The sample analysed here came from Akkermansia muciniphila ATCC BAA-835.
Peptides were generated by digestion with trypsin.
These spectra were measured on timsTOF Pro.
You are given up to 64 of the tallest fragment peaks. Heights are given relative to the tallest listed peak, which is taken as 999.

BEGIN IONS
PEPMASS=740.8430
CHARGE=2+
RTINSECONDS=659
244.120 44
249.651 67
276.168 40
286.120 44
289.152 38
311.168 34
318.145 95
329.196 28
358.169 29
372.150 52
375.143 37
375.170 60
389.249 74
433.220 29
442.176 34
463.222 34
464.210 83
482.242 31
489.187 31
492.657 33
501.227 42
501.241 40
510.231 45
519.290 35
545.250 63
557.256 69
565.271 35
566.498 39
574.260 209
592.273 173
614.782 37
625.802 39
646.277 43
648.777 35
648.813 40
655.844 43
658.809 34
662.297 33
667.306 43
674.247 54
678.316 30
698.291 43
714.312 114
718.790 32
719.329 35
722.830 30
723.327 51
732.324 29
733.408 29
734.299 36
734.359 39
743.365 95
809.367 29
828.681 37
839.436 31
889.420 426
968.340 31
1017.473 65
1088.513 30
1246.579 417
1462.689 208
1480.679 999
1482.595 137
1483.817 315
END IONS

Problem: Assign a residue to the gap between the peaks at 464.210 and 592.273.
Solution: gap=128.063; residue=glutamine (Q); residue mass=128.059

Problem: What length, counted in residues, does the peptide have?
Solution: It contains 13 residues.

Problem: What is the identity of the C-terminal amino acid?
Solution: Arginine, symbol R.

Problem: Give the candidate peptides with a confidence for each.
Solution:
* FSTGAQPNC(cam)EITR: 0.99

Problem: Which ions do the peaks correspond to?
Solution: y2 276.168 | b3-H2O 318.145 | int. TGAQ 358.169 | b4-H2O 375.170 | y3 389.249 | b5 464.210 | b6-H2O 574.260 | b6 592.273 | y11-H2O++ 614.782 | y12-NH3++ 658.809 | y12++ 667.306 | y5 678.316 | parent-NH3++ 732.324 | y7 889.420 | y8 1017.473 | y9 1088.513 | y11 1246.579 | parent 1480.679

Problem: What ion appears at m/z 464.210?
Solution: The signal at m/z 464.210 corresponds to b5, namely the first 5 residues (FSTGA), charge 1+.

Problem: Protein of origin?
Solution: Probable peptidoglycan glycosyltransferase FtsW (Amuc_0658, B2UPW0), residues 358 to 370.